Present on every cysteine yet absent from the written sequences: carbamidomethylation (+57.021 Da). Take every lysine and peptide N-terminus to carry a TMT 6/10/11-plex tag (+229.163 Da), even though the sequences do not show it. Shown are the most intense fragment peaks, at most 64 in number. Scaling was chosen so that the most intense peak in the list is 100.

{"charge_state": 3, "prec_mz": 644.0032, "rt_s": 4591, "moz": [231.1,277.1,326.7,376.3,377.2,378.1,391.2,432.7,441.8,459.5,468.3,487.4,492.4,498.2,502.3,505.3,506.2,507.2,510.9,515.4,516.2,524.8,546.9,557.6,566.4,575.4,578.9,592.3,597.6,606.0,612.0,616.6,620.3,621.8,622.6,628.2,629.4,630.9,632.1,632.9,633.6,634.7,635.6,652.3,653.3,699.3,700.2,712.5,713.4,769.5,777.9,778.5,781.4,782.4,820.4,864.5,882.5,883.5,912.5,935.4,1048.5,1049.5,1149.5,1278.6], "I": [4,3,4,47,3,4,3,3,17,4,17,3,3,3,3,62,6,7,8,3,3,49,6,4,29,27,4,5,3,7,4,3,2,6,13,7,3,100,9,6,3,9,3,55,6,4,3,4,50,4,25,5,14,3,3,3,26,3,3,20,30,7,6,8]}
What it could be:
1) AYQNNDITEFEK (very high, 99%)
Modified residues: only the fixed ones
Formula: C80[13C]8H134N18[15N]2O28
Monoisotopic mass: 1928.9886 Da
Mass error: -0.4 ppm
Intensity explained: 80%
Backbone bonds with an ion: 8 of 11
Protein match: COP9 signalosome complex subunit 2 (COPS2, P61201)
Position in protein: 317-328
Protein's organism: Homo sapiens
Cleavage: one end was not made by the enzyme
Peak assignments: 326.7 = y3^2+ | 376.3 = y1 | 377.2 = y1 M+1 | 391.2 = y4^2+ | 441.8 = y5^2+ | 468.3 = b6^2+ | 498.2 = y6^2+ | 505.3 = y2 | 506.2 = y2 M+1 | 524.8 = b7^2+ | 566.4 = b8-H2O^2+ | 575.4 = b8^2+ or b3-NH3 | 592.3 = b3 | 630.9 = b9-H2O^2+ | 652.3 = y3 | 653.3 = y3 M+1 | 713.4 = b10^2+ | 777.9 = b11^2+ | 781.4 = y4 | 782.4 = y4 M+1 | 820.4 = b5 | 864.5 = y5-H2O | 882.5 = y5 | 883.5 = y5 M+1 | 935.4 = b6 | 1048.5 = b7 | 1049.5 = b7 M+1 | 1149.5 = b8 | 1278.6 = b9

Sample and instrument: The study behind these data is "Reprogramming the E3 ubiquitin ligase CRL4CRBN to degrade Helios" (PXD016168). The origin of the sample is Homo sapiens. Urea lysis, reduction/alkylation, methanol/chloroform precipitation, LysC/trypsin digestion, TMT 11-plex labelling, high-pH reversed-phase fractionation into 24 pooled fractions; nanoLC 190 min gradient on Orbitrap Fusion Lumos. The sample: run type: fraction series; strain: Jurkat; material: cells; health: T-cell acute lymphoblastic leukemia cell line; time: 4 hours; tmt channels: vehicle (DMSO) x3, ALV1 1 µM, ALV2 1 µM; fraction: 3. Proteins were proteolysed with trypsin. The fragmentation method was CID, and the measurements were made on Orbitrap Fusion Lumos. Fragment m/z values are accurate only to about 0.5.